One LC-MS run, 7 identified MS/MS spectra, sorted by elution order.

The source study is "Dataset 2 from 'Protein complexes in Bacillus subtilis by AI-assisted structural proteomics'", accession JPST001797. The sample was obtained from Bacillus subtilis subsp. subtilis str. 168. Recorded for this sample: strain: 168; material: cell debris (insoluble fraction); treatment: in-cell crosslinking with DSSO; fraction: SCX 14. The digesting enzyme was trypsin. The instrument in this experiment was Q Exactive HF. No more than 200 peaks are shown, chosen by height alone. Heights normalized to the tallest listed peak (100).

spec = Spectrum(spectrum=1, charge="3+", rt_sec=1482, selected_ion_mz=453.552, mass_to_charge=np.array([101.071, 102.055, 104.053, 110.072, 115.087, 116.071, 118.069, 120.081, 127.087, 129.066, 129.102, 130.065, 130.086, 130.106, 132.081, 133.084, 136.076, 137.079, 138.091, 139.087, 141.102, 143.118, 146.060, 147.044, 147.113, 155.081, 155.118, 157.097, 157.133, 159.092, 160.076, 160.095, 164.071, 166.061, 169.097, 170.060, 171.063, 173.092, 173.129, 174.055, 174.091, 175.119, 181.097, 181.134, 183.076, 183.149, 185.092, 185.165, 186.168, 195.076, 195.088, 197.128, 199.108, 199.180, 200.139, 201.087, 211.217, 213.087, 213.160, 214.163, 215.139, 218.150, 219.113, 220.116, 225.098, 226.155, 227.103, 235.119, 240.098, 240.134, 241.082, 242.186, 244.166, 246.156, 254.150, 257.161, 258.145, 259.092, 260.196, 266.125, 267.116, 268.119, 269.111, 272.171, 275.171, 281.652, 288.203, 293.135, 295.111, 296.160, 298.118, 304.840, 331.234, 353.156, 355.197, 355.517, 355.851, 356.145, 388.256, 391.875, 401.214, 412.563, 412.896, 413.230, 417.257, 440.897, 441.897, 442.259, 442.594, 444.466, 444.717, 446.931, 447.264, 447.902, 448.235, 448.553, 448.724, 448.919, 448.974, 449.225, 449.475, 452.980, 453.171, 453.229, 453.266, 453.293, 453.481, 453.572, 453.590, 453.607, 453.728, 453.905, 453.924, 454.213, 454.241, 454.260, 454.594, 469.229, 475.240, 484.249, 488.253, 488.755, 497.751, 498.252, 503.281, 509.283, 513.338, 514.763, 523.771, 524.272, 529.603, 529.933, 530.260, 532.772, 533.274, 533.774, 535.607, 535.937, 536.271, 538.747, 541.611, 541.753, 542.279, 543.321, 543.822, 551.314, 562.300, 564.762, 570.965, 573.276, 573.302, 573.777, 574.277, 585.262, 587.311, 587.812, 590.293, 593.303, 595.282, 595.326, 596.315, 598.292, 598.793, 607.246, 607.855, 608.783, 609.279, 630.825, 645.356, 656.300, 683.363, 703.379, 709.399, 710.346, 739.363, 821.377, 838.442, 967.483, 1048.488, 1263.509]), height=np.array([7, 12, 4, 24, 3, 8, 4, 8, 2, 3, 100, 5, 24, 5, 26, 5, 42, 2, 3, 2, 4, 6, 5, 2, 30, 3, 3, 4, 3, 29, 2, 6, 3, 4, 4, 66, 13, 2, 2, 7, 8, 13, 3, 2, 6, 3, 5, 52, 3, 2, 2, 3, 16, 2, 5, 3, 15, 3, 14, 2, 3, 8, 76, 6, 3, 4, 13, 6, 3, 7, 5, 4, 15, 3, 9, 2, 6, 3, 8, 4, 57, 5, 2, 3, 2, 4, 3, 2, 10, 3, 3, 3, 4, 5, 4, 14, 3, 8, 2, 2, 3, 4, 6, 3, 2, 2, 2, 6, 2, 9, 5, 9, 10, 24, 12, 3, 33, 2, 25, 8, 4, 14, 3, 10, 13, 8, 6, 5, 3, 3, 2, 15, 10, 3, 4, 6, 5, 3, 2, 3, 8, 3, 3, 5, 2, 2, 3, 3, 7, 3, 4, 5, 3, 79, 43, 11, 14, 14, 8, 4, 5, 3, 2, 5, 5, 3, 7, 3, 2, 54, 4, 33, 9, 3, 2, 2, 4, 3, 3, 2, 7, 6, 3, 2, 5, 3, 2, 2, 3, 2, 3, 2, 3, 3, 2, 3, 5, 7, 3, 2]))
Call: YMPEELSHQPK - 0.99
Peak assignments: 101.071: imm(Q), 102.055: imm(E), 104.053: imm(M), 110.072: imm(H), 129.102: y1-H2O, 130.086: y1-NH3, 130.106: y1-H2O M+1, 136.076: imm(Y), 137.079: imm(Y) M+1, 147.113: y1, 226.155: y2-H2O, 244.166: y2, 267.116: a2, 268.119: a2 M+1, 295.111: b2, 353.156: int(SHQ), 355.517: y9 3+, 355.851: y9 3+ M+1, 356.145: int(PEE), 469.229: int(PEEL), 475.240: y8-H2O 2+, 484.249: y8 2+, 509.283: y4, 523.771: y9-H2O 2+, 524.272: y9-H2O 2+ M+1, 532.772: y9 2+, 533.274: y9 2+ M+1, 533.774: y9 2+ M+2, 596.315: y5, 598.292: y10 2+, 598.793: y10 2+ M+1, 709.399: y6, 838.442: y7, 967.483: y8

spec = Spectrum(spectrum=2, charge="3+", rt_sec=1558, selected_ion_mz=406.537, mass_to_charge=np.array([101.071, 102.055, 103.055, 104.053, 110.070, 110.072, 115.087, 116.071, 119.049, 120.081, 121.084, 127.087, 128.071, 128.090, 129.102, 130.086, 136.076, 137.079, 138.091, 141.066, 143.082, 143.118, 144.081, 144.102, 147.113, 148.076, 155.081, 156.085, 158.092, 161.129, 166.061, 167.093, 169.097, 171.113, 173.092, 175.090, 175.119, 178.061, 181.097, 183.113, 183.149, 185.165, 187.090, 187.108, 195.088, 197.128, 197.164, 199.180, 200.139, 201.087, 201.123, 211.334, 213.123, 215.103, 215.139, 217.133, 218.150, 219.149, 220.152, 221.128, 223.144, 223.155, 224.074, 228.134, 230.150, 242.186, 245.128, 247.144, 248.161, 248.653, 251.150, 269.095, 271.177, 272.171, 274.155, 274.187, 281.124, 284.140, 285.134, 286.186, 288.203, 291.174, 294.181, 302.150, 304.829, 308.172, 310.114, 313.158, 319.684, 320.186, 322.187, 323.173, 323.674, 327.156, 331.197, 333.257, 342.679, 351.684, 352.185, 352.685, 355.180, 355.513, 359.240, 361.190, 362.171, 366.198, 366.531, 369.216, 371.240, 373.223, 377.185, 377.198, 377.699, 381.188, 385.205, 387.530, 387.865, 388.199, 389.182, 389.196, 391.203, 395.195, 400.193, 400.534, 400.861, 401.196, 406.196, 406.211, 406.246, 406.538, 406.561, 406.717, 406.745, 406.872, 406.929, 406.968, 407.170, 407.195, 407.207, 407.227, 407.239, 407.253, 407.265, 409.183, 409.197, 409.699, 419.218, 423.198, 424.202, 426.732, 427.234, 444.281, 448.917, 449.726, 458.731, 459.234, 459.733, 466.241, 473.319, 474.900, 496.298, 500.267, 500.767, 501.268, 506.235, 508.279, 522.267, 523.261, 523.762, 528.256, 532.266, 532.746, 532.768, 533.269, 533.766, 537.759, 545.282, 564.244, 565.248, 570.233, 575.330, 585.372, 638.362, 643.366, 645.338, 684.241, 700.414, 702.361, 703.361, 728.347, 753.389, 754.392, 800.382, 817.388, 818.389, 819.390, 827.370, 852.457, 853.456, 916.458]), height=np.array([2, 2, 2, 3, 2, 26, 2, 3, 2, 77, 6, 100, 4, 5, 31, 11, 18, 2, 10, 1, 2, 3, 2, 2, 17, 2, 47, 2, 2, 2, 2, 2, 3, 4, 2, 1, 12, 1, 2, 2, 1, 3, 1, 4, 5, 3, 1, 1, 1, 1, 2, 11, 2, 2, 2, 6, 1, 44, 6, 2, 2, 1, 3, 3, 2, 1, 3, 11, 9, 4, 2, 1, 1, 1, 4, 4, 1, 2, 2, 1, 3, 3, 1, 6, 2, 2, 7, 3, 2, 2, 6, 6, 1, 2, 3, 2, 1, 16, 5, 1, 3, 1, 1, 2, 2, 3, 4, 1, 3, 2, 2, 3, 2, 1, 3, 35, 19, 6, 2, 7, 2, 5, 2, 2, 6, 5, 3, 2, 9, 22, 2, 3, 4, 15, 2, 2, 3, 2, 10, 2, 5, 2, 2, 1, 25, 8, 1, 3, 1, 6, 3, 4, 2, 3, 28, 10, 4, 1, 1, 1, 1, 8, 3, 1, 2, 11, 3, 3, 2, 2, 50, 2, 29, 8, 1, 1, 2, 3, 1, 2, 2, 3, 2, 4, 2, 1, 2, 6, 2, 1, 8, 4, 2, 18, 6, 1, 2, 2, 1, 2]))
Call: GPFVDGHLM[+15.9949]TK - 0.99
Peak assignments: 104.053: imm(M), 110.072: imm(H), 116.071: y2-NH3 2+, 120.081: imm(F), 121.084: imm(F) M+1, 127.087: a2, 128.090: a2 M+1, 129.102: y1-H2O, 130.086: y1-NH3, 147.113: y1, 155.081: b2, 156.085: b2 M+1, 167.093: int(GH-CO), 187.108: int(VD-CO), 195.088: int(GH), 215.103: int(VD), 217.133: int(PF-CO), 219.149: int(FV-CO), 220.152: int(FV-CO) M+1, 223.155: int(HL-CO), 230.150: y2-H2O, 245.128: int(PF), 247.144: int(FV), 248.161: y2, 251.150: int(HL), 274.155: a3, 284.140: b3-H2O, 291.174: y5-CH4SO 2+, 302.150: b3, 308.172: int(GHL), 310.114: int(DGH), 319.684: y6-CH4SO 2+, 320.186: y6-CH4SO 2+ M+1, 323.173: y5 2+, 323.674: y5 2+ M+1, 331.197: y3-CH4SO, 342.679: y6-H2O 2+, 351.684: y6 2+, 352.185: y6 2+ M+1, 352.685: y6 2+ M+2, 355.180: y9 3+, 355.513: y9 3+ M+1, 362.171: int(FVD), 377.185: y3-H2O, 377.198: y7-CH4SO 2+, 377.699: y7-CH4SO 2+ M+1, 385.205: prec-CH4SO 3+, 387.530: y10 3+, 387.865: y10 3+ M+1, 388.199: y10 3+ M+2, 395.195: y3, 400.193: y7-H2O 2+, 400.534: prec-H2O 3+, 400.861: prec-NH3 3+, 401.196: prec-NH3 3+ M+1, 406.538: prec 3+, 409.183: int(VDGH), 409.197: y7 2+, 409.699: y7 2+ M+1, 423.198: int(DGHL), 424.202: int(DGHL) M+1, 426.732: y8-CH4SO 2+, 427.234: y8-CH4SO 2+ M+1, 444.281: y4-CH4SO, 449.726: y8-H2O 2+, 458.731: y8 2+, 459.234: y8 2+ M+1, 459.733: y8 2+ M+2, 500.267: y9-CH4SO 2+, 500.767: y9-CH4SO 2+ M+1, 501.268: y9-CH4SO 2+ M+2, 508.279: y4, 523.261: y9-H2O 2+, 523.762: y9-H2O 2+ M+1, 532.266: y9 2+, 532.768: y9 2+ M+1, 533.269: y9 2+ M+2, 533.766: y9 2+ M+3, 638.362: y6-CH4SO, 645.338: y5, 702.361: y6, 703.361: y6 M+1, 753.389: y7-CH4SO, 754.392: y7-CH4SO M+1, 817.388: y7, 818.389: y7 M+1, 819.390: y7 M+2, 852.457: y8-CH4SO, 853.456: y8-CH4SO M+1, 916.458: y8

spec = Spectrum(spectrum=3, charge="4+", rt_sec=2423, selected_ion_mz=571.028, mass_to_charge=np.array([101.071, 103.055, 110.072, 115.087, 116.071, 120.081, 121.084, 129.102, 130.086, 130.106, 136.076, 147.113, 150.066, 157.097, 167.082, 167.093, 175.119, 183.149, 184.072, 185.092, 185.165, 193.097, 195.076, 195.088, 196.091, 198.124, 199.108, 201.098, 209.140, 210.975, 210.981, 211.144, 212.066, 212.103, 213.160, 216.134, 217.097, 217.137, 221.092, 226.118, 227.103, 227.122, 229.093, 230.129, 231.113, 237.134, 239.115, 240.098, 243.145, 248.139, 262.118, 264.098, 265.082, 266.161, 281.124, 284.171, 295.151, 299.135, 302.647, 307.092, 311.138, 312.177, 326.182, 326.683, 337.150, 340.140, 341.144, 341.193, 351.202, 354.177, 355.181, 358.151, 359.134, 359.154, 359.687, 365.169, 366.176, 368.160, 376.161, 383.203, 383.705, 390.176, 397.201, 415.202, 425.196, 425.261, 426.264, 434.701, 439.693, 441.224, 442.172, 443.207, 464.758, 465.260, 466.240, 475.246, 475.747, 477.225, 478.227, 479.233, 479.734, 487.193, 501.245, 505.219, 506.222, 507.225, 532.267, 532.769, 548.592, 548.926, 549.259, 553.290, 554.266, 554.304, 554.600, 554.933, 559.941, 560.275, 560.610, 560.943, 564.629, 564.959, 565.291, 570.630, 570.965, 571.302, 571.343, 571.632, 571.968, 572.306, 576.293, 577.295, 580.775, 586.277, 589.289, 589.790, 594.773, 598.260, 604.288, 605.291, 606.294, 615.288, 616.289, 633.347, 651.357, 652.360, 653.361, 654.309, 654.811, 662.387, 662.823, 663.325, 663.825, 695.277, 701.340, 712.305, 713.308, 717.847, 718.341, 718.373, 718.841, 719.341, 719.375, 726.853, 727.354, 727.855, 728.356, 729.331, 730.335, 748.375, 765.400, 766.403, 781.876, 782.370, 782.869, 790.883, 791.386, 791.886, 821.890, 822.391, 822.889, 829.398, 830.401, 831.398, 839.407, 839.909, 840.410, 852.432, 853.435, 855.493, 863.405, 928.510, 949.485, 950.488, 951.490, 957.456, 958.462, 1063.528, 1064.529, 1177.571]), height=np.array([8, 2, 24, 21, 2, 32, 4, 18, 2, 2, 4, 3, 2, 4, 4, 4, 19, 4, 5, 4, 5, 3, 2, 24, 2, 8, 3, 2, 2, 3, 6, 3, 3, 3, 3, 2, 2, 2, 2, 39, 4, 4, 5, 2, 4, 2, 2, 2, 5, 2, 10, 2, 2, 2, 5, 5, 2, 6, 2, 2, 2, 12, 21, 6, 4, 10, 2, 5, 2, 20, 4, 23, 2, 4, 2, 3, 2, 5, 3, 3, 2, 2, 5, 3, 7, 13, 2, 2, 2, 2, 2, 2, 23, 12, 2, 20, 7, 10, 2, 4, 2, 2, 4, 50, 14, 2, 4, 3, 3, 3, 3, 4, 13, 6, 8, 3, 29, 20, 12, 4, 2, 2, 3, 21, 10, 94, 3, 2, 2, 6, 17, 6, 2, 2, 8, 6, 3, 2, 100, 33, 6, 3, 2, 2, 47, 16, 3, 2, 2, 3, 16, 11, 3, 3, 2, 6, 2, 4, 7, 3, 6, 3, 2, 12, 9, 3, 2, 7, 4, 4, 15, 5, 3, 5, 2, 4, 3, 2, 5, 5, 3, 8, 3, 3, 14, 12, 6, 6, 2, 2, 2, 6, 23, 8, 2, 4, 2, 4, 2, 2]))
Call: HGYFVPQQFNNPSNPEIHR - 0.99
Peak assignments: 101.071: imm(Q), 110.072: imm(H), 120.081: imm(F), 121.084: imm(F) M+1, 136.076: imm(Y), 157.097: int(PS-CO), 167.082: int(PS-H2O), 167.093: a2, 175.119: y1, 185.092: int(PS), 193.097: int(GY-CO), 195.088: b2, 196.091: b2 M+1, 198.124: int(PQ-CO), 199.108: int(PE-CO), 201.098: int(NN-CO), 212.103: int(NP), 221.092: int(GY), 226.118: int(PQ), 227.103: int(PE), 227.122: int(PQ) M+1, 229.093: int(NN), 262.118: int(FN), 281.124: int(NPS-H2O), 295.151: y2-NH3, 299.135: int(NPS), 302.647: b5 2+, 311.138: int(YF), 312.177: y2, 326.182: y5 2+, 326.683: y5 2+ M+1, 340.140: b3-H2O, 341.144: int(NPE), 354.177: int(PQQ), 355.181: int(PQQ) M+1, 358.151: b3, 359.154: b3 M+1, 368.160: int(GYF), 376.161: int(FNN), 383.203: y6 2+, 383.705: y6 2+ M+1, 390.176: int(QFN), 415.202: b7 2+, 425.261: y3, 426.264: y3 M+1, 466.240: y8-H2O 2+, 475.246: y8 2+, 475.747: y8 2+ M+1, 477.225: a4, 478.227: a4 M+1, 479.233: b8 2+, 479.734: b8 2+ M+1, 501.245: int(PQQF), 505.219: b4, 506.222: b4 M+1, 507.225: b4 M+2, 532.267: y9 2+, 532.769: y9 2+ M+1, 554.304: y4, 559.941: y14 3+, 560.275: y14 3+ M+1, 560.610: y14 3+ M+2, 560.943: y14 3+ M+3, 576.293: a5, 577.295: a5 M+1, 580.775: y10-NH3 2+, 586.277: b5-H2O, 589.289: y10 2+, 589.790: y10 2+ M+1, 604.288: b5, 605.291: b5 M+1, 606.294: b5 M+2, 615.288: int(PQQFN), 616.289: int(PQQFN) M+1, 633.347: y5-H2O, 651.357: y5, 652.360: y5 M+1, 653.361: y5 M+2, 654.309: y11-NH3 2+, 654.811: y11-NH3 2+ M+1, 662.823: y11 2+, 663.325: y11 2+ M+1, 663.825: y11 2+ M+2, 701.340: b6, 717.847: y12-H2O 2+, 718.341: y12-NH3 2+, 718.841: y12-NH3 2+ M+1, 719.341: y12-NH3 2+ M+2, 726.853: y12 2+, 727.354: y12 2+ M+1, 727.855: y12 2+ M+2, 728.356: y12 2+ M+3, 729.331: int(PQQFNN), 730.335: int(PQQFNN) M+1, 748.375: y6-NH3, 765.400: y6, 766.403: y6 M+1, 781.876: y13-H2O 2+, 782.370: y13-NH3 2+, 782.869: y13-NH3 2+ M+1, 790.883: y13 2+, 791.386: y13 2+ M+1, 791.886: y13 2+ M+2, 829.398: b7, 830.401: b7 M+1, 839.407: y14 2+, 839.909: y14 2+ M+1, 840.410: y14 2+ M+2, 852.432: y7, 853.435: y7 M+1, 949.485: y8, 950.488: y8 M+1, 951.490: y8 M+2, 957.456: b8, 958.462: b8 M+1, 1063.528: y9, 1064.529: y9 M+1, 1177.571: y10

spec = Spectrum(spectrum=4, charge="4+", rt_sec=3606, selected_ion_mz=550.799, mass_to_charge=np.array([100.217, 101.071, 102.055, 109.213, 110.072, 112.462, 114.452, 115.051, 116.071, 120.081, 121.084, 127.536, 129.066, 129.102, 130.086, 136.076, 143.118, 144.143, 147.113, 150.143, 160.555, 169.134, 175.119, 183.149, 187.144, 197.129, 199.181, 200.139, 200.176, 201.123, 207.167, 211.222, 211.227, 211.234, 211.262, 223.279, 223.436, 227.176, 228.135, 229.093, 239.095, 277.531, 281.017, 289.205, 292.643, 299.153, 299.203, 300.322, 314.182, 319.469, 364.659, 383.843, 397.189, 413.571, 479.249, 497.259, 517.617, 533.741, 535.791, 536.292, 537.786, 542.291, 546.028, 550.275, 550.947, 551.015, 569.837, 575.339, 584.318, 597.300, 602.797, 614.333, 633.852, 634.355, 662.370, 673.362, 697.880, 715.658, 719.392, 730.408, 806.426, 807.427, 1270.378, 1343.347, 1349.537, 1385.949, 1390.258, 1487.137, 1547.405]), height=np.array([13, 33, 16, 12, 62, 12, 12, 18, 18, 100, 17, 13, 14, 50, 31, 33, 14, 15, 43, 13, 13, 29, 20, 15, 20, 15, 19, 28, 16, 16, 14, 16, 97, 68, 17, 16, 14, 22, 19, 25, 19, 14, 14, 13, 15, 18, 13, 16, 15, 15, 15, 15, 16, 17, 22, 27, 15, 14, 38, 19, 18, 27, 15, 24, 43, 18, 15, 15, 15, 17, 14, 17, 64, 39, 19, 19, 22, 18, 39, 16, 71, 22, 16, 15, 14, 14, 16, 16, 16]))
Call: GGNLLDHIHLPVQSGSSEVLK - 0.99
Peak assignments: 101.071: imm(Q), 102.055: imm(E), 110.072: imm(H), 115.051: b2, 129.102: y1-H2O, 130.086: y1-NH3, 147.113: y1, 229.093: b3, 479.249: b9 2+, 535.791: b10 2+, 536.292: b10 2+ M+1, 575.339: y5, 584.318: b11 2+, 633.852: b12 2+, 634.355: b12 2+ M+1, 662.370: y6, 697.880: b13 2+, 719.392: y7, 806.426: y8, 807.427: y8 M+1

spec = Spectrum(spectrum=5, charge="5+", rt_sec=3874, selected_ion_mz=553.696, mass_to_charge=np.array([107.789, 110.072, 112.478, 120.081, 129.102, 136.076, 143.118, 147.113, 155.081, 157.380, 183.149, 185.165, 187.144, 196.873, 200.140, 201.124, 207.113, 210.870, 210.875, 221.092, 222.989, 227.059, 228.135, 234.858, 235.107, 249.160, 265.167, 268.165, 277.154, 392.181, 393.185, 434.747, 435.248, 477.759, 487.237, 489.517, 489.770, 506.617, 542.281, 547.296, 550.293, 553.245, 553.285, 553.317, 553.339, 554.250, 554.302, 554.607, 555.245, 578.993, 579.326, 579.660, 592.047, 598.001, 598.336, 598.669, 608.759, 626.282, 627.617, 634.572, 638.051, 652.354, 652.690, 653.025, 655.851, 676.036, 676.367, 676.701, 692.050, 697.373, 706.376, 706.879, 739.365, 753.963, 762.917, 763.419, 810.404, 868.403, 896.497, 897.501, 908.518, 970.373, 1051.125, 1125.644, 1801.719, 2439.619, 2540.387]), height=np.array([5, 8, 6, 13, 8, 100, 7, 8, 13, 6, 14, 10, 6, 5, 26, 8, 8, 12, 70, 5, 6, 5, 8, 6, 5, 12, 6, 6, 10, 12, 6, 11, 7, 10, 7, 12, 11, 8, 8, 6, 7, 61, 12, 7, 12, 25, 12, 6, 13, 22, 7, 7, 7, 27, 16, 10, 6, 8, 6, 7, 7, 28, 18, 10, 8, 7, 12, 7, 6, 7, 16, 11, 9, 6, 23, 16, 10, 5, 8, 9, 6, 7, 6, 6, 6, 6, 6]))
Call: YIDYLAAYGPIITGHAHPHITEAIK - 0.90
Peak assignments: 110.072: imm(H), 129.102: y1-H2O, 136.076: imm(Y), 147.113: y1, 155.081: int(GP), 207.113: int(AY-CO), 221.092: int(YG), 235.107: int(AY), 249.160: a2, 268.165: int(GPI), 277.154: b2, 392.181: b3, 393.185: b3 M+1, 550.293: prec-NH3 5+, 578.993: y16 3+, 579.326: y16 3+ M+1, 579.660: y16 3+ M+2, 598.001: y17 3+, 598.336: y17 3+ M+1, 598.669: y17 3+ M+2, 652.354: y18 3+, 652.690: y18 3+ M+1, 653.025: y18 3+ M+2, 655.851: y12 2+, 676.036: y19 3+, 676.367: y19 3+ M+1, 676.701: y19 3+ M+2, 697.373: y13-H2O 2+, 706.376: y13 2+, 706.879: y13 2+ M+1, 739.365: b6, 762.917: y14 2+, 763.419: y14 2+ M+1, 810.404: b7, 896.497: y17 2+, 908.518: y8

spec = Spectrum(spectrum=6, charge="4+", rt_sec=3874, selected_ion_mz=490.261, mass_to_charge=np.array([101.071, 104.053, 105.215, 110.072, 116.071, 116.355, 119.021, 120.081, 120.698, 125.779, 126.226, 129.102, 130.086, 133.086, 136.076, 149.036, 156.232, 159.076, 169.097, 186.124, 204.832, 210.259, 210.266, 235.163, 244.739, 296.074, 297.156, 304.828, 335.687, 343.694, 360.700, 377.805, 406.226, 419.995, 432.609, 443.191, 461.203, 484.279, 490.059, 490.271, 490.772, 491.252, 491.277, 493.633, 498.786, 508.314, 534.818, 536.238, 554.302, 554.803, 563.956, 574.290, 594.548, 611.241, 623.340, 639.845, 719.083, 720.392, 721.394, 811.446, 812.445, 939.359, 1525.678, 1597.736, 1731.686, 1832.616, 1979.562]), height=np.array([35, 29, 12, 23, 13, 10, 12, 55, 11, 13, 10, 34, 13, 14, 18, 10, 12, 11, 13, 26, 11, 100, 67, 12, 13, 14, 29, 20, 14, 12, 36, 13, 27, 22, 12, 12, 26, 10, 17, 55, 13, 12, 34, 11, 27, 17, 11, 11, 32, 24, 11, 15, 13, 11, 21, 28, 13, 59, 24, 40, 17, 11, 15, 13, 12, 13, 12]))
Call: KGDHFILPAQMPDFTIK - 0.90
Peak assignments: 101.071: imm(Q), 104.053: imm(M), 110.072: imm(H), 120.081: imm(F), 129.102: y1-H2O, 130.086: y1-NH3, 169.097: b2-NH3, 186.124: b2, 297.156: int(PAQ), 360.700: y6 2+, 406.226: b7 2+, 461.203: int(PDFT), 508.314: y4, 554.302: b10 2+, 554.803: b10 2+ M+1, 574.290: y10 2+, 623.340: y5, 720.392: y6, 721.394: y6 M+1, 811.446: b7, 812.445: b7 M+1

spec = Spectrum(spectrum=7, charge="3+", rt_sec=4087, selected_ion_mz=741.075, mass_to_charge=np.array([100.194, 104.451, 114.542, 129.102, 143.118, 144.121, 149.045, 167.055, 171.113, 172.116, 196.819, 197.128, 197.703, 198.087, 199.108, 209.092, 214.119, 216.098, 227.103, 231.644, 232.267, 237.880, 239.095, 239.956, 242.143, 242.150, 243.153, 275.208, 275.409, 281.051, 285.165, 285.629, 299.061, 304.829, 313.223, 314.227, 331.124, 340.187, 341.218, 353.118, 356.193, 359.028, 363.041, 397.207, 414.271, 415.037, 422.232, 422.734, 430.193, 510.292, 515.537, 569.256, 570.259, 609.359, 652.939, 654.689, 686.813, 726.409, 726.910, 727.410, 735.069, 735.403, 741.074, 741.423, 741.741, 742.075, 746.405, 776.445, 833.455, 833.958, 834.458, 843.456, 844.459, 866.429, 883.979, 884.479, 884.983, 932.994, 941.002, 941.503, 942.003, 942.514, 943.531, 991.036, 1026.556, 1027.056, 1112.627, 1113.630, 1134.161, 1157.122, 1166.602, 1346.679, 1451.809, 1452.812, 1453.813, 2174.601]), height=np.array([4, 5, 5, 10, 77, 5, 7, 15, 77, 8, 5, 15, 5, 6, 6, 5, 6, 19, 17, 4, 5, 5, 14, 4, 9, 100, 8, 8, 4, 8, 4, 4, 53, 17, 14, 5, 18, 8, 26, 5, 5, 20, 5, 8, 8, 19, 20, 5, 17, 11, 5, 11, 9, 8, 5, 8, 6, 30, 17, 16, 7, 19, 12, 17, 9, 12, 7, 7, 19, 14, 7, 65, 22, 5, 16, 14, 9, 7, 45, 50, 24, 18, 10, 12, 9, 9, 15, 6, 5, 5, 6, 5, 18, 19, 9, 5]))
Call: GLAVNTDVPEIGIVPGELGDKK - 0.99
Peak assignments: 129.102: y1-H2O, 143.118: a2, 144.121: a2 M+1, 171.113: b2, 172.116: b2 M+1, 197.128: int(VP), 198.087: int(NT-H2O), 199.108: int(PE-CO), 209.092: int(PE-H2O), 214.119: int(VN), 216.098: int(NT), 227.103: int(PE), 242.150: b3, 243.153: b3 M+1, 275.208: y2, 313.223: a4, 314.227: a4 M+1, 331.124: int(NTD), 340.187: int(PEI), 341.218: b4, 397.207: int(PEIG), 422.232: y8 2+, 422.734: y8 2+ M+1, 430.193: int(VNTD), 510.292: int(PEIGI), 569.256: int(PGELGD), 609.359: int(PEIGIV), 726.409: y14 2+, 726.910: y14 2+ M+1, 727.410: y14 2+ M+2, 735.069: prec-H2O 3+, 735.403: prec-NH3 3+, 741.074: prec 3+, 746.405: y7, 833.455: y16 2+, 833.958: y16 2+ M+1, 834.458: y16 2+ M+2, 843.456: y8, 844.459: y8 M+1, 883.979: y17 2+, 884.479: y17 2+ M+1, 884.983: y17 2+ M+2, 941.002: y18 2+, 941.503: y18 2+ M+1, 942.003: y18 2+ M+2, 1112.627: y11, 1113.630: y11 M+1, 1166.602: b12, 1451.809: y14, 1452.812: y14 M+1, 1453.813: y14 M+2